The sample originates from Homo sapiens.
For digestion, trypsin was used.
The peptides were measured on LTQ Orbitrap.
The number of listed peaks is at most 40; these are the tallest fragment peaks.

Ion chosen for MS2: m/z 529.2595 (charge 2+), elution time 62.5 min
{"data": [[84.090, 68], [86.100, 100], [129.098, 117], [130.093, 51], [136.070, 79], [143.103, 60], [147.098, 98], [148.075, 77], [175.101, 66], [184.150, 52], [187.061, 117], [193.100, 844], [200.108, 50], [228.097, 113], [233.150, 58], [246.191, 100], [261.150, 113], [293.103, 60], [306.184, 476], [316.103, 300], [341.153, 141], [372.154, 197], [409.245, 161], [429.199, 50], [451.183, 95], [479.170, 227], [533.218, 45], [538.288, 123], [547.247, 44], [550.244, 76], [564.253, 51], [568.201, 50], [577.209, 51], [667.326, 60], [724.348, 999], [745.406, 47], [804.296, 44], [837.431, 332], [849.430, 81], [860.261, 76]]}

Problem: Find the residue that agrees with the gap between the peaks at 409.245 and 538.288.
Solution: Spacing 129.043 -> glutamate (E), residue mass 129.043.

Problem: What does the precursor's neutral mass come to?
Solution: In daltons, 1056.504, from (m/z − 1.00728) × 2.

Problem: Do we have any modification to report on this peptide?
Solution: Yes, specifically carbamidomethylation on the N-terminus.

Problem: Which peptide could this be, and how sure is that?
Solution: (cam)-YLGEEYVK (0.85) / something unlisted (0.15)

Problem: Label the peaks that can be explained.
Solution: 409.245 y3; 538.288 y4; 667.326 y5; 724.348 y6; 837.431 y7; 429.199 internal LGEE

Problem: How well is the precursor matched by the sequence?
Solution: Against the calculated m/z of 529.2637, the error is -7.9 ppm.